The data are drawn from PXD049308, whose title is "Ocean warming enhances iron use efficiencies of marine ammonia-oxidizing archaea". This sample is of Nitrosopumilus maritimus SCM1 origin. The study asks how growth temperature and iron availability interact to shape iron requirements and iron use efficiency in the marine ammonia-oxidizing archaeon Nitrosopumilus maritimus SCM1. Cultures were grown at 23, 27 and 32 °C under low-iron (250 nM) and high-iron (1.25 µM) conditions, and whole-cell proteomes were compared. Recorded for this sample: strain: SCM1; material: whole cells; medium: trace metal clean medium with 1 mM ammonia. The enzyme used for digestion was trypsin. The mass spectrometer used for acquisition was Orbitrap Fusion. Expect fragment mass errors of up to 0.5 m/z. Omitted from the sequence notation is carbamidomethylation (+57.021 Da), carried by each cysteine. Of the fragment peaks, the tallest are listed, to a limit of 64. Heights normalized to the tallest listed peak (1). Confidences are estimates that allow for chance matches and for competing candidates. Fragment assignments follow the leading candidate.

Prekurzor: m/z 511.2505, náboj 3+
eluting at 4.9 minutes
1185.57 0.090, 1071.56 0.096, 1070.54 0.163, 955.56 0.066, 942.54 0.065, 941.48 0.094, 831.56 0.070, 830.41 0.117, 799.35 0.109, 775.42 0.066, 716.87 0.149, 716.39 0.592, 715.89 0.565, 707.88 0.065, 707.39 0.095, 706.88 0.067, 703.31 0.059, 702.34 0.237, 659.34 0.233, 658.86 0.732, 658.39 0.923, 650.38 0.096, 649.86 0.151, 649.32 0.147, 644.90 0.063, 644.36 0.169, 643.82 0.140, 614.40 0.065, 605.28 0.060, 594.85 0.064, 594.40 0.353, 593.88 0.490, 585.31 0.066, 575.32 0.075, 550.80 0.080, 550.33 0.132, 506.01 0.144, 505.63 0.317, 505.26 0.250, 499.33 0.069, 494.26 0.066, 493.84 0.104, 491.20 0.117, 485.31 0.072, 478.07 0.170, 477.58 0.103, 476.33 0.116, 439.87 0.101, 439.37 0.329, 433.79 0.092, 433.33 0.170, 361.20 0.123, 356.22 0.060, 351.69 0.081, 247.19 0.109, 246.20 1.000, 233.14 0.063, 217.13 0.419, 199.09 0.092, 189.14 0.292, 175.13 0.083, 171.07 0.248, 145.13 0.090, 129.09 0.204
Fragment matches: [(246.20, "y2"), (658.39, "y11++"), (715.89, "y12++"), (593.88, "y10++"), (217.13, "b2"), (439.37, "y11+++"), (505.63, "precursor-H2O+++"), (189.14, "a2"), (702.34, "y6 or b6"), (433.33, "b4 or y11-H2O+++"), (649.32, "y11-H2O++"), (643.82, "b11++"), (550.33, "y9++"), (361.20, "y3"), (830.41, "y7 or b7"), (476.33, "y4"), (493.84, "y8++"), (199.09, "b2-H2O"), (175.13, "y1"), (351.69, "y6++ or b6++"), (706.88, "y12-H2O++"), (605.28, "y5")]
Putative peptide: TDESIRKPEDDAR
Confidence in the match: very strong, 99%
Mods: none
Chemical formula: C61H102N20O26
Theoretical neutral mass: 1530.7274 Da
Error: +1.5 ppm
Bonds covered: 10 of 12
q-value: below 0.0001
Protein match: Transcription termination factor FttA (fttA, A9A2U6)
Taxon: Nitrosopumilus maritimus
Observed mass: 1530.730 Da